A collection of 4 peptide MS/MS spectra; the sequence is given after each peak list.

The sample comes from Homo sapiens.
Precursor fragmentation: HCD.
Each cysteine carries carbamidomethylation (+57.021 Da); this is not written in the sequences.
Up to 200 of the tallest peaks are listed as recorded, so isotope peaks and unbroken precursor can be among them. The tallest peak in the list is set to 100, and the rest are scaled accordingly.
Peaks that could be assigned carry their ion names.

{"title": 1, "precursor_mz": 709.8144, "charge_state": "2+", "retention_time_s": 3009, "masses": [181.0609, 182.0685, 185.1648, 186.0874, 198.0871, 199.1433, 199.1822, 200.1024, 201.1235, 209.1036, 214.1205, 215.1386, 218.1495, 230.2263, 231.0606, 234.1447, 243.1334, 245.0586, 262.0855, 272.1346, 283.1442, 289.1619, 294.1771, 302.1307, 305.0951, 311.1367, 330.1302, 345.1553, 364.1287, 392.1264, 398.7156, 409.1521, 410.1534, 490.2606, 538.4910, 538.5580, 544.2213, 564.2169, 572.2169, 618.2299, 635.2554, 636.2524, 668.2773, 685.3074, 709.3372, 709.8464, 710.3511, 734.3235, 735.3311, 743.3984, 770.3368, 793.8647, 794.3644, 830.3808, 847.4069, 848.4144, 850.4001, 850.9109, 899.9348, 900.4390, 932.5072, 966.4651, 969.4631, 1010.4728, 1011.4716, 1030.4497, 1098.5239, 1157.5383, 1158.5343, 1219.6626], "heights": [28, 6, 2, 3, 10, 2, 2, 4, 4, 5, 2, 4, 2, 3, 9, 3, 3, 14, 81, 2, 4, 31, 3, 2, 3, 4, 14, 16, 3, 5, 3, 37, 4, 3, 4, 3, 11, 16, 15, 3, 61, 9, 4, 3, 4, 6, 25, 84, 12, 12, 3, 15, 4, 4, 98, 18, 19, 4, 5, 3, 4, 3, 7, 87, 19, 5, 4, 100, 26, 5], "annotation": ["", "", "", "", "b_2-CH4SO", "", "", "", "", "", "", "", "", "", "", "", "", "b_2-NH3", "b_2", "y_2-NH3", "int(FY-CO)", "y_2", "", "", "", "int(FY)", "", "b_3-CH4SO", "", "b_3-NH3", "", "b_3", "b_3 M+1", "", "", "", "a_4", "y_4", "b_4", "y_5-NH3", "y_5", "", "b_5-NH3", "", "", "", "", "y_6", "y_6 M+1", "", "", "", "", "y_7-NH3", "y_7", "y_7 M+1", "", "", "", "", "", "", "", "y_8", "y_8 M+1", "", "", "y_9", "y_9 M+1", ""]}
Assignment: NM(+15.99)FYIVACDNR
How sure: 0.99
Intensity explained: 75%
Protein: Non-secretory ribonuclease (RNASE2, P10153)
Position in protein: 131-141
Species: Homo sapiens
Order not fixed by the main ion series: N1-M2, C8-D9, N10-R11

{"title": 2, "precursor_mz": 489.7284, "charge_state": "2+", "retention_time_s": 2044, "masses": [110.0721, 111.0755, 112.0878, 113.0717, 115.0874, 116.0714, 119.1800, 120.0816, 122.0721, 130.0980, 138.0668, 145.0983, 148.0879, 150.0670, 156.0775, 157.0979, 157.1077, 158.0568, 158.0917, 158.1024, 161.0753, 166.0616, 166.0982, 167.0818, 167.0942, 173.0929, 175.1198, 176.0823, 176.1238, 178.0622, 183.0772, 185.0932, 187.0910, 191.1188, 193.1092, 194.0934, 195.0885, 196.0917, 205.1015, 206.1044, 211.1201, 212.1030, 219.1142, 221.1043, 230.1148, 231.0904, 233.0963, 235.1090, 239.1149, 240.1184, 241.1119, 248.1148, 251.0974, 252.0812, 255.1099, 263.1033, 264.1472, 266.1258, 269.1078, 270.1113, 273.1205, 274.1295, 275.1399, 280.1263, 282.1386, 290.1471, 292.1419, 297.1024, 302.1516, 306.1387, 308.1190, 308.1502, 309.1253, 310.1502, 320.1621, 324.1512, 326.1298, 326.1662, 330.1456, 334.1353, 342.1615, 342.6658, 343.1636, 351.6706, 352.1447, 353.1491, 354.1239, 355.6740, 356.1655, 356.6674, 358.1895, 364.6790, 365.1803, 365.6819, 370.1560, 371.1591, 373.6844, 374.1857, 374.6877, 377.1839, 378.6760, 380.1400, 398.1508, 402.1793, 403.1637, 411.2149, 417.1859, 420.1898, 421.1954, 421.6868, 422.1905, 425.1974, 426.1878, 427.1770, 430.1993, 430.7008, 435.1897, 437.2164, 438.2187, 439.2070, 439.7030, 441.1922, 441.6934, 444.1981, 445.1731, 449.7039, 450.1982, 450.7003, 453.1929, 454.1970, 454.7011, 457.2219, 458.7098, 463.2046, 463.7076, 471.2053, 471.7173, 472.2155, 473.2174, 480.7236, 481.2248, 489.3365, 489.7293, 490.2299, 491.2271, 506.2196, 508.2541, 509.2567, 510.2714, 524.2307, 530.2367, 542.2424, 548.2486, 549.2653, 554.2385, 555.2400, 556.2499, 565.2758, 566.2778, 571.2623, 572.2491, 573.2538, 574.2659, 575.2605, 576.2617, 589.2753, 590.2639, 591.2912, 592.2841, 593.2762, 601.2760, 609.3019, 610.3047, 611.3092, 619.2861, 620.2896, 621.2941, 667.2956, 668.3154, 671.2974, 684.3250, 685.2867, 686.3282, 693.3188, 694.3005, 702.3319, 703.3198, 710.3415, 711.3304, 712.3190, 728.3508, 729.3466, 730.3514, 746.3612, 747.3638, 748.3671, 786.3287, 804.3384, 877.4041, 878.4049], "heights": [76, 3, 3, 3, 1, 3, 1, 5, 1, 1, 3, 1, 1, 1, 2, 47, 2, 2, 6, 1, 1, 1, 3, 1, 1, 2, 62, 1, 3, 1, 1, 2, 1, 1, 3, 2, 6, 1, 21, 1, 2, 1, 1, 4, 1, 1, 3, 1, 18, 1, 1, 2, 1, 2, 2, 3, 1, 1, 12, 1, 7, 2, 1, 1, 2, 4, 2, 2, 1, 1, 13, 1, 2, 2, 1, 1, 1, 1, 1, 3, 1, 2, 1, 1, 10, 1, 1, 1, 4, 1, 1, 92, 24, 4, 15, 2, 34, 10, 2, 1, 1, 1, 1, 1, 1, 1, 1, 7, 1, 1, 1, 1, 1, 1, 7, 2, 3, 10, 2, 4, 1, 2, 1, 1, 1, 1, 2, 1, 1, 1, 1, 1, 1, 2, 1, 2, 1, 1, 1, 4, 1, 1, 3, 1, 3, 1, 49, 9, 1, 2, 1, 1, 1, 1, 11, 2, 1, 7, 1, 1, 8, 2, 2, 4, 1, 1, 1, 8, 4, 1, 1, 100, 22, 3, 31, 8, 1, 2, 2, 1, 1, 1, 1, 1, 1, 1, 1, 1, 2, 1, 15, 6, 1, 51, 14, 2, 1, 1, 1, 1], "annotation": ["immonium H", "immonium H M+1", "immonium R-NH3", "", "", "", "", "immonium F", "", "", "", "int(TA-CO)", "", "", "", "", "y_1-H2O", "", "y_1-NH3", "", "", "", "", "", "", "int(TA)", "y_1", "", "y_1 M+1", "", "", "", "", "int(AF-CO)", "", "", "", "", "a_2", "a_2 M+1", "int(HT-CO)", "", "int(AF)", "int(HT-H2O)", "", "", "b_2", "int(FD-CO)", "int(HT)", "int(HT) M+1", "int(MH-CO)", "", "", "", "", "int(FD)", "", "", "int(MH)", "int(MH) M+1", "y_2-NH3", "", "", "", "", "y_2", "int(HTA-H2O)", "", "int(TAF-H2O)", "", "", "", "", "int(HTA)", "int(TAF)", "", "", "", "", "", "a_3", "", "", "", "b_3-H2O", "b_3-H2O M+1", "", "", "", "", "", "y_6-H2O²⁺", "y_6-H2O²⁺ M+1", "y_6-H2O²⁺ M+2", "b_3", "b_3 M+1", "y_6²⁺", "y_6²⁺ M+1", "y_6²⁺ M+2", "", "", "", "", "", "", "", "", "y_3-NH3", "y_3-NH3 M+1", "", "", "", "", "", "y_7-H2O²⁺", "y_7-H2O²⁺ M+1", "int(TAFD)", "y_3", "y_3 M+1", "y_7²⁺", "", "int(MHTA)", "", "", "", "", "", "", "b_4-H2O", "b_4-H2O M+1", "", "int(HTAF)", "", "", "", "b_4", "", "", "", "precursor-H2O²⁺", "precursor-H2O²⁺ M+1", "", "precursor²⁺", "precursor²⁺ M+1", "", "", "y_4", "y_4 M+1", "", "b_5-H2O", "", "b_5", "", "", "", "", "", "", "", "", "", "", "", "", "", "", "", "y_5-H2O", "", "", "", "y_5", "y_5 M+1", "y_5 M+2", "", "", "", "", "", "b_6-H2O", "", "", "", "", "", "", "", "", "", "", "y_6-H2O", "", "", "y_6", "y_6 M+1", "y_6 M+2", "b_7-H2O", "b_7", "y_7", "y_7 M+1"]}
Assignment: TMHTAFDR
How sure: 0.99
Intensity explained: 74%
Protein: WD repeat and FYVE domain-containing protein 3 (WDFY3, Q8IZQ1)
Position in protein: 3397-3404
Species: Homo sapiens
Order not fixed by the main ion series: none

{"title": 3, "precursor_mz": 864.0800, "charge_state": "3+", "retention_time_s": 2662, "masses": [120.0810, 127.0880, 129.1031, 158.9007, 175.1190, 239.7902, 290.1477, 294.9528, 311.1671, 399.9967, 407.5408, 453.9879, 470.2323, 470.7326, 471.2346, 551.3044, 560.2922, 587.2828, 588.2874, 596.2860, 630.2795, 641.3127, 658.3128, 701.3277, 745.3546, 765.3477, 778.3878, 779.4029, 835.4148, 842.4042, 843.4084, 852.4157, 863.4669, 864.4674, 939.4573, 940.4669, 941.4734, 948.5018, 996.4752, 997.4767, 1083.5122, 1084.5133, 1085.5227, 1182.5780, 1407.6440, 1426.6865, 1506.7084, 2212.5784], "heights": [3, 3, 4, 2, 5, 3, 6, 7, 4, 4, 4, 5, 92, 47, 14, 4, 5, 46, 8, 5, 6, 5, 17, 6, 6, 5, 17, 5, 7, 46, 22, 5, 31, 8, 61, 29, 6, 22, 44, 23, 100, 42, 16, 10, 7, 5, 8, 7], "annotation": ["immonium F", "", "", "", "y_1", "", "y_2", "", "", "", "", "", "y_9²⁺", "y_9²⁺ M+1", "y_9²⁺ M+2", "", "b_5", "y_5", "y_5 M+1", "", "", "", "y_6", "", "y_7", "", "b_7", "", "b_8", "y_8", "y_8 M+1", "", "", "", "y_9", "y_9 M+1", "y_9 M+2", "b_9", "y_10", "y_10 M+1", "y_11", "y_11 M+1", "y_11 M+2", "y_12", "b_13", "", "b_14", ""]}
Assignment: KNVMSAFGLTDDQVSGPPSAPAEDR at M+1
How sure: 0.90
Intensity explained: 85%
Protein: Protein TFG (TFG, Q92734)
Position in protein: 179-203
Species: Homo sapiens
Order not fixed by the main ion series: K1-S5, A6-F7, T10-Q13, P21-E23

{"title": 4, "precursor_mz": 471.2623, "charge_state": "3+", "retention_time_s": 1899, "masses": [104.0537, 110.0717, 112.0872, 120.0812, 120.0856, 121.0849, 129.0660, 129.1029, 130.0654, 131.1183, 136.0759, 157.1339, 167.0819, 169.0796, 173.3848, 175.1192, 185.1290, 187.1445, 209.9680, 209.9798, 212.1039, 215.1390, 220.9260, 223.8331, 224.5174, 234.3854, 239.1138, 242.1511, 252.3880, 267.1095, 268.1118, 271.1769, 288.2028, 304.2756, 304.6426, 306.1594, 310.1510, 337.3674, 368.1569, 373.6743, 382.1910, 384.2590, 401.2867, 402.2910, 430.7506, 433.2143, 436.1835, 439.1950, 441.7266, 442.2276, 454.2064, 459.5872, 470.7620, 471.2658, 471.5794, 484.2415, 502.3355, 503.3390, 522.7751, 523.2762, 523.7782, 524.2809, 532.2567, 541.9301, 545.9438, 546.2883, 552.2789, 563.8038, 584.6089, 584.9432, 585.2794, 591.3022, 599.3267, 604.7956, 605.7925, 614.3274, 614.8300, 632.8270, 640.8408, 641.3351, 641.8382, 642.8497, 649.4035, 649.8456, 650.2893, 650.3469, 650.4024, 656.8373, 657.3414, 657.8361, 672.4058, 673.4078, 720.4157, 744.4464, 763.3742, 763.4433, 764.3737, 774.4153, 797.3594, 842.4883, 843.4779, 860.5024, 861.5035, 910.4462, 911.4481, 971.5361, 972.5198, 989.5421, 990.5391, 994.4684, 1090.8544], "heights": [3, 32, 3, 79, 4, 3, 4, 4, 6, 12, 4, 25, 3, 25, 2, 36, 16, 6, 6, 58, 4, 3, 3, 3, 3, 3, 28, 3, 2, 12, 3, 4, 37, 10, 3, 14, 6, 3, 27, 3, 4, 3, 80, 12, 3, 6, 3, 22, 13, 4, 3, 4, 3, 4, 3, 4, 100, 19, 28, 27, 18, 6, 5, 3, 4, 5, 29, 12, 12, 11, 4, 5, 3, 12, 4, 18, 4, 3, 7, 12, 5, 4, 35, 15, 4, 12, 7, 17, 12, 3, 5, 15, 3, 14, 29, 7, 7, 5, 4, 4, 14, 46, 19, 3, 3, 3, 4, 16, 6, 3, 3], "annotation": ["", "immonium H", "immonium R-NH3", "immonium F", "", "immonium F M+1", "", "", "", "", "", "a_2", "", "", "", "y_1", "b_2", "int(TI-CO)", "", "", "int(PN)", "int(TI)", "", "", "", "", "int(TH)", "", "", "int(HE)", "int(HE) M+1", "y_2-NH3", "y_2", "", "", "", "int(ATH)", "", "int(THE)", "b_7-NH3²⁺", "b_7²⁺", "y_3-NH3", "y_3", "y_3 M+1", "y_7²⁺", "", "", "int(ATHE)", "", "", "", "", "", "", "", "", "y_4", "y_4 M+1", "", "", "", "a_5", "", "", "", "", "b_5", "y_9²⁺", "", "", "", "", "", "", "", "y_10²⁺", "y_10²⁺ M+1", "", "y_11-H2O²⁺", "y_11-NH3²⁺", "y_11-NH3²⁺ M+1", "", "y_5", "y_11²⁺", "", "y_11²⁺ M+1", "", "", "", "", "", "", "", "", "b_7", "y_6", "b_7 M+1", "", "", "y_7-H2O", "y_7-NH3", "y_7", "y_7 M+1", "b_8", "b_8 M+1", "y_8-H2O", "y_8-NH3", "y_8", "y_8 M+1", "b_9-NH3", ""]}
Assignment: LATHEPNFTIIR
How sure: 0.99
Intensity explained: 66%
Protein: 5'-3' exoribonuclease 2 (XRN2, Q9H0D6)
Position in protein: 241-252
Species: Homo sapiens
Order not fixed by the main ion series: none